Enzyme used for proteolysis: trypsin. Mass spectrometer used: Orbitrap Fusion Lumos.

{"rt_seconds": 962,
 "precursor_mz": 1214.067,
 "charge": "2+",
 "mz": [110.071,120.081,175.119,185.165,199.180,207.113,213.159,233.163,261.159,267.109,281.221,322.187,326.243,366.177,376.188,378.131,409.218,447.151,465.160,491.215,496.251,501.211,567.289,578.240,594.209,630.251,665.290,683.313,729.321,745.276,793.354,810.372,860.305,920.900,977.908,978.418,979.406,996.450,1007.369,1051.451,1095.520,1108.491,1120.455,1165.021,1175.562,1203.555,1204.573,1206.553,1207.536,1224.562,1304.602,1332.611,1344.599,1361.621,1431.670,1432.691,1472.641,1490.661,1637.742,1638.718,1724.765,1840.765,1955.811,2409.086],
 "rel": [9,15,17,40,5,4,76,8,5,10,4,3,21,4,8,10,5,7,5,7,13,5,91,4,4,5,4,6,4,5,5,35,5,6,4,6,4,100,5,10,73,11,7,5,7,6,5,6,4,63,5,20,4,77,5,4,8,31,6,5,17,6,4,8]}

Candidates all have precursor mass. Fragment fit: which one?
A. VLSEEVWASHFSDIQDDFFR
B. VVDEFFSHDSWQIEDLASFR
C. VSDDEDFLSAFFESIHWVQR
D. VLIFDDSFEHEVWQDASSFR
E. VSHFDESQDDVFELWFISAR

Candidate D: VLIFDDSFEHEVWQDASSFR. Per candidate, the matched b and y ions number 3 for A, 3 for B, 1 for C, 20 for D and 2 for E.

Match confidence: secure
Matched peaks: 110.071 is H immonium, 120.081 is F immonium, 175.119 is y1+, 185.165 is a2+, 213.159 is b2+, 233.163 is internal IF-CO, 261.159 is internal IF, 267.109 is internal EH, 322.187 is y2+, 326.243 is b3+, 366.177 is internal HEV, 376.188 is internal IFD, 378.131 is internal FDD, 409.218 is y3+, 465.160 is internal FDDS, 491.215 is internal IFDD, 496.251 is y4+, 501.211 is internal SFEH, 567.289 is y5+, 665.290 is y6-NH3+, 793.354 is y7-NH3+, 810.372 is y7+, 977.908 is y16++, 978.418 is y16++ isotope, 996.450 is y8+, 1051.451 is y17++, 1095.520 is y9+, 1203.555 is b10+, 1206.553 is y10-H2O+, 1207.536 is y10-NH3+, 1224.562 is y10+, 1332.611 is b11+, 1344.599 is y11-NH3+, 1361.621 is y11+, 1431.670 is b12+, 1472.641 is y12-H2O+, 1490.661 is y12+, 1637.742 is y13+, 1724.765 is y14+